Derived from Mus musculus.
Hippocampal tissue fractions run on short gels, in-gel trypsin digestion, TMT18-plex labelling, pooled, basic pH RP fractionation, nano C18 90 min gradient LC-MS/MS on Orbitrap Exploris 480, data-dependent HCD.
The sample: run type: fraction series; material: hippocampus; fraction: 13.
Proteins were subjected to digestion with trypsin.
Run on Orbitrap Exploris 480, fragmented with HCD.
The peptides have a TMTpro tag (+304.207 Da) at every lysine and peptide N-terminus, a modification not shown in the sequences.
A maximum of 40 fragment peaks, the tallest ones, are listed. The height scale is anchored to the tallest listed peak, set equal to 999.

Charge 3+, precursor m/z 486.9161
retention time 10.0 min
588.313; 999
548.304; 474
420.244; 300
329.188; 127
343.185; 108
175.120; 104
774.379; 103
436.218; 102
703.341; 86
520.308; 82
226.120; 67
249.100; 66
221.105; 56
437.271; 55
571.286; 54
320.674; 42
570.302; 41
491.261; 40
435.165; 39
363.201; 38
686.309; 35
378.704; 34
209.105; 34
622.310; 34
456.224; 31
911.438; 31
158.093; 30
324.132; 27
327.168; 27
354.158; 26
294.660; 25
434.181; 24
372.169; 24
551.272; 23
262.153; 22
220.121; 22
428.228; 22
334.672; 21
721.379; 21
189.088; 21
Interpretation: DQHADPQTSR - 99%
Molecular formula: C53[13C]7H96N18[15N]2O22
Monoisotopic mass: 1457.7184 Da
Error: +5.6 ppm
Explained intensity: 84%
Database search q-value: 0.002
Precursor neutral mass: 1457.726 Da
Stretches of unproven order: none
Peak annotations:
158.093 → y1-NH3
175.120 → y1
189.088 → internal TS
209.105 → internal HA
226.120 → internal PQ
262.153 → y2
294.660 → y5^2
324.132 → internal HAD
327.168 → internal PQT
334.672 → b3-NH3^2
343.185 → b3^2
363.201 → y3
378.704 → b4^2
420.244 → b1
436.218 → b5^2
456.224 → y8^2
491.261 → y4
520.308 → a2
548.304 → b2
570.302 → y5-H2O
571.286 → y5-NH3
588.313 → y5
686.309 → y6-NH3
703.341 → y6
774.379 → y7
911.438 → y8